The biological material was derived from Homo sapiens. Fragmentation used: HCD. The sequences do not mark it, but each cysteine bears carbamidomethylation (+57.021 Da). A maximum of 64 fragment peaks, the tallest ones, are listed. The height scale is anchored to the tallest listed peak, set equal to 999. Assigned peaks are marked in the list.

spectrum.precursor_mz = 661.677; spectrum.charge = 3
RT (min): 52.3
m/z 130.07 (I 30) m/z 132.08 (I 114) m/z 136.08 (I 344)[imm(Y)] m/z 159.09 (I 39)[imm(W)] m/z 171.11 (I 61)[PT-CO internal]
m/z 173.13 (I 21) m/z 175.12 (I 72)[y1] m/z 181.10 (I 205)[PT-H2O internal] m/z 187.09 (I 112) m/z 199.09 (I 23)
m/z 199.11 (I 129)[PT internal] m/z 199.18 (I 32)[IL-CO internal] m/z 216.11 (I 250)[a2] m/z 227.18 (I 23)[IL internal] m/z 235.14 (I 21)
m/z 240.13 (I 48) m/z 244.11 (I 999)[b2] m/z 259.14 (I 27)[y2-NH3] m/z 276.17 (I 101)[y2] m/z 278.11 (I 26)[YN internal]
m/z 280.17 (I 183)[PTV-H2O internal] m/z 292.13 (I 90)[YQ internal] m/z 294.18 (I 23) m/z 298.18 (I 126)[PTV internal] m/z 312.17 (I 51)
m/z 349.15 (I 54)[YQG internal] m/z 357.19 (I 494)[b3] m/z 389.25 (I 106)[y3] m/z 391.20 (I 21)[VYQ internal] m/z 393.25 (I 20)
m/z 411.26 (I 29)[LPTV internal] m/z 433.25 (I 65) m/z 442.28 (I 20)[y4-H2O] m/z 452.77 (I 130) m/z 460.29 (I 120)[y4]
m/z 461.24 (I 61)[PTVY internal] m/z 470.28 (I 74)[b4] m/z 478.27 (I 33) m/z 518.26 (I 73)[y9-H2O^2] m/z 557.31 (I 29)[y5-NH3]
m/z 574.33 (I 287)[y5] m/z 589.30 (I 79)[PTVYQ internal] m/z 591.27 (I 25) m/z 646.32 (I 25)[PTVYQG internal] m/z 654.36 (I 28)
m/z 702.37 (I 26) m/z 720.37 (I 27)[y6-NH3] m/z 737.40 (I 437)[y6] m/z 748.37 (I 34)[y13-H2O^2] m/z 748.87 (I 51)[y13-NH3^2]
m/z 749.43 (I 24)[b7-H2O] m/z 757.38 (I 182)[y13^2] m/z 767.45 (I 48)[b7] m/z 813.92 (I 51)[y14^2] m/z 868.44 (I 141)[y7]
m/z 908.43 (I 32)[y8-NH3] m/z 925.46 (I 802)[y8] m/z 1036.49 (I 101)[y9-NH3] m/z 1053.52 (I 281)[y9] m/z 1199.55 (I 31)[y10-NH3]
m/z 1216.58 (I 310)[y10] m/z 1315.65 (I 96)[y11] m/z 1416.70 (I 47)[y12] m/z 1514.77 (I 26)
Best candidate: GWILPTVYQGMYNAITR [confident]
Modified residues: none | Formula: C92H139N23O24S | Calculated mass: 1982.0084 Da | Cleavages seen: 15 of 16 | Observed mass: 1982.009 Da | Stretches of unproven order: G1-W2